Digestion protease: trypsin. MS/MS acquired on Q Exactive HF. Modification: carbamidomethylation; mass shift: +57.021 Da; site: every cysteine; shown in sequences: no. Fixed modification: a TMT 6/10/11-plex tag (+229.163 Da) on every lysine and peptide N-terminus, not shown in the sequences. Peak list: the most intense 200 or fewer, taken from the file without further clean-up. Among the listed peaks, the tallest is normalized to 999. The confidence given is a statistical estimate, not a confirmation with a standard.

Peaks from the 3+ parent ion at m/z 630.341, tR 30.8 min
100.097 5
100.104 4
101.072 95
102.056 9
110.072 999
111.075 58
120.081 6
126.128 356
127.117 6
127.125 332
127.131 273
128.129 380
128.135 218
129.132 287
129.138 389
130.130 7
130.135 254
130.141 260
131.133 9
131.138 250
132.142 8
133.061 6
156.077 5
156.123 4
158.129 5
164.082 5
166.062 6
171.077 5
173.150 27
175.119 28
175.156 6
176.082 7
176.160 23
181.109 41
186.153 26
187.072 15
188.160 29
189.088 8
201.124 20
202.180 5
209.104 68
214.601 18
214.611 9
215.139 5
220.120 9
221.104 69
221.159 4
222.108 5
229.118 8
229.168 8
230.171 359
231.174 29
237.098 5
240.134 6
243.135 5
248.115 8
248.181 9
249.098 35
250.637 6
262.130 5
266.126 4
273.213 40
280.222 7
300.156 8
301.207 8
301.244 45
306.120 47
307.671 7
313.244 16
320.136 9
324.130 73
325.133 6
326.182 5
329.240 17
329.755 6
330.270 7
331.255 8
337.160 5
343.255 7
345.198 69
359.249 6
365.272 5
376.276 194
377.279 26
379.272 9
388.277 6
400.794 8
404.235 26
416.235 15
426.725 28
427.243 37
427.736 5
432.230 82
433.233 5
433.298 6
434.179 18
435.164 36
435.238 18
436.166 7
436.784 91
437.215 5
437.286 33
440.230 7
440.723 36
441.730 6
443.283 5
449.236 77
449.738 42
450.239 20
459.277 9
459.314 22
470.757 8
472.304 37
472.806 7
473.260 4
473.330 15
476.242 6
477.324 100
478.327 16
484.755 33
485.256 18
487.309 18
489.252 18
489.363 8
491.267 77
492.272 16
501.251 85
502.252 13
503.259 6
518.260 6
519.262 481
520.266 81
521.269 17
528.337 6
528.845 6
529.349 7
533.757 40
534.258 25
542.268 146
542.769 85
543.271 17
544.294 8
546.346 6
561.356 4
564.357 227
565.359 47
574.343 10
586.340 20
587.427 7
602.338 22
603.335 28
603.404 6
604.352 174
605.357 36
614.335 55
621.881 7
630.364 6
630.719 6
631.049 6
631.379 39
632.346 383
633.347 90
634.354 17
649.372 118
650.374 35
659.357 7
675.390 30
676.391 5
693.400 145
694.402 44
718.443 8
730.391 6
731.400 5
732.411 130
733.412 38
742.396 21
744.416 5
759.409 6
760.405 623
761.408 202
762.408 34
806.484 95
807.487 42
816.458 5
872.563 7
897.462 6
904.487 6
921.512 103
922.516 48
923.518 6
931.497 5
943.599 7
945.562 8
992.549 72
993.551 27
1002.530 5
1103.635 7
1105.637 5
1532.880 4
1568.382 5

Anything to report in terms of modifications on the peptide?
The answer is no.

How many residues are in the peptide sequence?
13 residues long.

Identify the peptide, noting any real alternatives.
DSSIQHADLESTK
Confidence: 0.99

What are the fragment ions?
y1 at 376.28; y2 at 477.32; y3 at 564.36; y4 at 693.40; y5 at 806.48; y6 at 921.51; y7 at 992.55; b1 at 345.20; b2 at 432.23; b3 at 519.26; b4 at 632.35; b5 at 760.41; b6 at 897.46; b6^2 at 449.24; b7^2 at 484.76; b8^2 at 542.27; y1-NH3 at 359.25; y2-H2O at 459.31; y3-H2O at 546.35; y4-H2O at 675.39; y6-NH3 at 904.49; b3-H2O at 501.25; b4-H2O at 614.34; b5-H2O at 742.40; b6-H2O^2 at 440.23; b6-NH3^2 at 440.72; b7-NH3^2 at 476.24; b8-NH3^2 at 533.76; a2 at 404.24; a3 at 491.27; a4 at 604.35; a5 at 732.41; int(ST-H2O) at 171.08; int(HA-CO) at 181.11; int(AD) at 187.07; int(ST) at 189.09; int(SI) at 201.12; int(HA) at 209.10; int(LE-CO) at 215.14; int(DL) at 229.12; int(LE) at 243.14; int(QH) at 266.13; int(ADL) at 300.16; int(HAD) at 324.13; int(QHA) at 337.16; int(HADL) at 437.22; imm. Q at 101.07; imm. E at 102.06; imm. H at 110.07; tag ion at 230.17; tag reporter at 126.13; tag reporter at 127.13; tag reporter at 127.13; tag reporter at 128.13; tag reporter at 128.14; tag reporter at 129.13; tag reporter at 129.14; tag reporter at 130.13; tag reporter at 130.14; tag reporter at 130.14; tag reporter at 131.13; tag reporter at 131.14; imm. H+i at 111.08; tag reporter+i at 132.14; tag ion+i at 231.17; int(HAD)+i at 325.13; y1+i at 377.28; b2+i at 433.23; b6^2+i at 449.74; b6^2+2i at 450.24; y2+i at 478.33; b7^2+i at 485.26; a3+i at 492.27; b3-H2O+i at 502.25; b3-H2O+2i at 503.26; b3+i at 520.27; b3+2i at 521.27; b8-NH3^2+i at 534.26; b8^2+i at 542.77; b8^2+2i at 543.27; y3+i at 565.36; a4+i at 605.36; b4+i at 633.35; b4+2i at 634.35; y4-H2O+i at 676.39; y4+i at 694.40; a5+i at 733.41; b5+i at 761.41; b5+2i at 762.41; y5+i at 807.49; y6+i at 922.52; y6+2i at 923.52; y7+i at 993.55

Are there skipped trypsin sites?
It has none.

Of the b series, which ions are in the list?
b1, b2, b3, b4, b5, b6, b7 and b8.